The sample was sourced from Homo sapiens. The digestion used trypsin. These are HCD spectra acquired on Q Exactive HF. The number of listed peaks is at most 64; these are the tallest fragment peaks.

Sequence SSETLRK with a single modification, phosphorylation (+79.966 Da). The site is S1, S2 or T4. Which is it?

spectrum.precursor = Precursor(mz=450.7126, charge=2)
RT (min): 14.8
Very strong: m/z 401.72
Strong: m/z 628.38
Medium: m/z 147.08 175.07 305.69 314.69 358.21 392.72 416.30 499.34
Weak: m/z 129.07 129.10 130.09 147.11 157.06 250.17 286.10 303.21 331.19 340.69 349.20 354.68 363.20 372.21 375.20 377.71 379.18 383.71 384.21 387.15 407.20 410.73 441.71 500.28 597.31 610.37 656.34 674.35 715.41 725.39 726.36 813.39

Agreement with b2 at 175.07, y4 at 597.31 and y5 at 726.36 is found for T4 but not for S2. T4, not S1, is consistent with b2 at 175.07, y6^2+ at 407.20 and y5 at 726.36. The modified residue is T4: SSET[+79.9663]LRK.

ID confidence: 0.99
Labelled peaks: y1 147.11; y2 303.21; y3 416.30; y4 597.31; y5 726.36; y6 813.39; y6^2+ 407.20; b2 175.07; y1-18 129.10; y1-17 130.09; y4-98 499.34; y4-98^2+ 250.17; y5-98 628.38; y5-98^2+ 314.69; y5-18^2+ 354.68; y6-98 715.41; y6-98^2+ 358.21; b2-18 157.06; b3-18 286.10; b4-98 387.15; b6-98 656.34; a2 147.08; precursor-98^2+ 401.72; precursor-18^2+ 441.71